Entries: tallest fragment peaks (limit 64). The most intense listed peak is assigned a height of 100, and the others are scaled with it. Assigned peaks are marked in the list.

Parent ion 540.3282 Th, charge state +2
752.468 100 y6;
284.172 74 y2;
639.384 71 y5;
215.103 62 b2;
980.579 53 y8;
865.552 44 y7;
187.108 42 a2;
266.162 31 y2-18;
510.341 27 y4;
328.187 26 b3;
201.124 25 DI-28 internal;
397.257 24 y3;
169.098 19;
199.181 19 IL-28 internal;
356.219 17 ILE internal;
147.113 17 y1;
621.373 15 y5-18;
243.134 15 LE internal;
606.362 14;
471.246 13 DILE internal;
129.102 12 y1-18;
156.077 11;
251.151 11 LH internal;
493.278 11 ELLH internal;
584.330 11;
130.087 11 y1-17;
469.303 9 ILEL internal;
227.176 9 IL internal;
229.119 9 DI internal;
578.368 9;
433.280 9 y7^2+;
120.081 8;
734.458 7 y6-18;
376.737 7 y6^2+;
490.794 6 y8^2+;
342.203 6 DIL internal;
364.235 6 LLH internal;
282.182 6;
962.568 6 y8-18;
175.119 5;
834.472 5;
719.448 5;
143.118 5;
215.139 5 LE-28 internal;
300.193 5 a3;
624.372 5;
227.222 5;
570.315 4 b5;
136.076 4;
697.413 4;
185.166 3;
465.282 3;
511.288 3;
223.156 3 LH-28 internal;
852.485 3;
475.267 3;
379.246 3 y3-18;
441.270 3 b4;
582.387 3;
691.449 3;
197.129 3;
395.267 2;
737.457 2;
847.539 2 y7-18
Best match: VDILELLHK
Confidence: 99%
Modified residues: none; Monoisotopic mass: 1078.6386 Da; Matched intensity: 85%; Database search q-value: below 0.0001; Taxon: Danio rerio; Measured neutral mass: 1078.642 Da; Residues whose order the peaks leave open: none

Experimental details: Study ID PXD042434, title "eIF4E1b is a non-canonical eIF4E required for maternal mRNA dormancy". This one is from Danio rerio. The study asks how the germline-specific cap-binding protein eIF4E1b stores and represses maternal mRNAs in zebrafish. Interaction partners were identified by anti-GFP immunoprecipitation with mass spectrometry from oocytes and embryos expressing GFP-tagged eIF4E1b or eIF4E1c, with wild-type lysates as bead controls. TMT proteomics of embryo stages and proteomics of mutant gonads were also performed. The sample was digested using trypsin. Fragmentation used: HCD.